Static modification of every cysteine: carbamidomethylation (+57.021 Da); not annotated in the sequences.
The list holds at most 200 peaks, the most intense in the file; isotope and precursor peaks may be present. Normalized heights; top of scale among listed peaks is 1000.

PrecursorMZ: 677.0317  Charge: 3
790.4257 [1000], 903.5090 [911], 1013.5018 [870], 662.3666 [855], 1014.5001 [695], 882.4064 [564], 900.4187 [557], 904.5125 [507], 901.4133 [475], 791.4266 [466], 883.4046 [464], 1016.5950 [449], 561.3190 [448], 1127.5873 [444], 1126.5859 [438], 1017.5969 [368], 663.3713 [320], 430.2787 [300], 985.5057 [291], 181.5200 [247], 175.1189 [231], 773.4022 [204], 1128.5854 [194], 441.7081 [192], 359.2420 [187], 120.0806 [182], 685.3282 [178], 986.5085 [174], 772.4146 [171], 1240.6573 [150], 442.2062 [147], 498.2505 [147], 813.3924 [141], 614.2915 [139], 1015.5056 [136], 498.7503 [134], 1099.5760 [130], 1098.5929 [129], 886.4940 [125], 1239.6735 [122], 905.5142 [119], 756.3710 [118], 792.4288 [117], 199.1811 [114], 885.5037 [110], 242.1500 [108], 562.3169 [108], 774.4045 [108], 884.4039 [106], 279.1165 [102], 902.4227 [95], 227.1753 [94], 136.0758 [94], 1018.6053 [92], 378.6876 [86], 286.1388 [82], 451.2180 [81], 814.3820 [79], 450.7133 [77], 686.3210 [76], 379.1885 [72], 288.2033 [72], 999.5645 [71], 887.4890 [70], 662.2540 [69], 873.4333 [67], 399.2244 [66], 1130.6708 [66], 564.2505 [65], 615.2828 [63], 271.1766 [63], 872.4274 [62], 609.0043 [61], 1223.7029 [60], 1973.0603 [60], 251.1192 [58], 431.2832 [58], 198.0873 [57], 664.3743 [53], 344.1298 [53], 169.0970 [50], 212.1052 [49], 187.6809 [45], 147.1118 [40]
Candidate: DRINDAAGSIILQTMAALR
P(correct): 99%
Molecular formula: C85H149N27O28S
Monoisotopic mass: 2028.0786 Da
Share of listed intensity explained: 84%
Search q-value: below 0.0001
Organism: Toxoplasma gondii
What each peak is:
- y1+, 175.1189
- int(II-CO), 199.1811
- int(II), 227.1753
- int(LQ), 242.1500
- y2-NH3+, 271.1766
- y2+, 288.2033
- y3+, 359.2420
- b7++, 378.6876
- b7++ M+1, 379.1885
- y4+, 430.2787
- y4+ M+1, 431.2832
- b9-H2O++, 441.7081
- b9-H2O++ M+1, 442.2062
- b9++, 450.7133
- b9++ M+1, 451.2180
- b10-H2O++, 498.2505
- b10-H2O++ M+1, 498.7503
- y5+, 561.3190
- y5+ M+1, 562.3169
- b5+, 614.2915
- y6+, 662.3666
- y6+ M+1, 663.3713
- y6+ M+2, 664.3743
- b6+, 685.3282
- b7+, 756.3710
- y7-H2O+, 772.4146
- y7-NH3+, 773.4022
- y7-NH3+ M+1, 774.4045
- y7+, 790.4257
- y7+ M+1, 791.4266
- y7+ M+2, 792.4288
- b8+, 813.3924
- a9+, 872.4274
- a9+ M+1, 873.4333
- b9-H2O+, 882.4064
- b9-H2O+ M+1, 883.4046
- b9-H2O+ M+2, 884.4039
- y8-H2O+, 885.5037
- b9+, 900.4187
- y8+, 903.5090
- y8+ M+1, 904.5125
- y8+ M+2, 905.5142
- a10+, 985.5057
- a10+ M+1, 986.5085
- y9-NH3+, 999.5645
- b10+, 1013.5018
- b10+ M+1, 1014.5001
- b10+ M+2, 1015.5056
- y9+, 1016.5950
- y9+ M+1, 1017.5969
- y9+ M+2, 1018.6053
- a11+, 1098.5929
- b11+, 1126.5859
- b11+ M+1, 1127.5873
- b11+ M+2, 1128.5854
- b12+, 1239.6735

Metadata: Species: Toxoplasma gondii ME49. Conditions of this sample: strain: ME49; extract: in-gel tryptic digest. enzyme=trypsin. Which instrument? Orbitrap Eclipse.